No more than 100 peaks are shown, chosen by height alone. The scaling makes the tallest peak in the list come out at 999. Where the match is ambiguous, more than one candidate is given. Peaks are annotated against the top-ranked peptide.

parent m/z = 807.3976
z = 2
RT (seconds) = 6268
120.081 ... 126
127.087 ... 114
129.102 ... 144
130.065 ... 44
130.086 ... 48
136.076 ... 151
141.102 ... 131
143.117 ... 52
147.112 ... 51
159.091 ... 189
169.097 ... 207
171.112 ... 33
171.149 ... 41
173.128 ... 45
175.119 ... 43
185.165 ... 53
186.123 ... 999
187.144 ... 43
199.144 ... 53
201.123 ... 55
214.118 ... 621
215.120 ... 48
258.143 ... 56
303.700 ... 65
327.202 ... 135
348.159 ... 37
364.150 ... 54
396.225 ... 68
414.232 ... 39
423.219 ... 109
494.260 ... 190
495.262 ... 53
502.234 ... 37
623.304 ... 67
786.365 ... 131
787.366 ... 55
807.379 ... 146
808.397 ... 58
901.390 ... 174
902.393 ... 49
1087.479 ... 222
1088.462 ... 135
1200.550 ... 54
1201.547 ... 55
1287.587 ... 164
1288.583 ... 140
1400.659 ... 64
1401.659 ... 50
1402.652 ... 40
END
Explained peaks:
* 147.11 = y1 +K
* 423.22 = y3 +FE
* 494.26 = y4 +A
* 623.30 = y5 +E
* 786.37 = y6 +Y
* 901.39 = y7 +D
* 1087.48 = y8 +W
* 1200.55 = y9 +L
* 1287.59 = y10 +S
* 1400.66 = y11 +I
* 214.12 = b2 +NV
* 327.20 = b3 +I
* 414.23 = b4 +S
* 129.10 = y1-H2O
* 130.09 = y1-NH3
* 258.14 = y2-H2O
* 396.23 = b4-H2O
* 186.12 = a2
* 173.13 = internal-IS-CO
* 201.12 = internal-IS
* 364.15 = internal-YEA
* 120.08 = imm(F)
* 136.08 = imm(Y)
* 159.09 = imm(W)
* 215.12 = b2 isotope
* 495.26 = y4 isotope
* 787.37 = y6 isotope
* 902.39 = y7 isotope
* 1201.55 = y9 isotope
* 1288.58 = y10 isotope
* 1401.66 = y11 isotope
* 1402.65 = y11 2nd isotope
Top candidate: NVISLWDYEAFEK (secure, 99%)
Modified residues: none
Chemical formula: C76H108N16O23
Calculated monoisotopic mass: 1612.7773 Da
Bonds covered: 10 of 12
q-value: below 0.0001
Species: Streptococcus mutans
Neutral mass: 1612.781 Da

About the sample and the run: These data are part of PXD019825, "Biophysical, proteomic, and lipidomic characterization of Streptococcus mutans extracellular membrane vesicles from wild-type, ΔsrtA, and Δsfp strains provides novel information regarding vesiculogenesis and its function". Sample origin: Streptococcus mutans serotype C. Protein cleavage by trypsin. These spectra were measured on Q Exactive HF.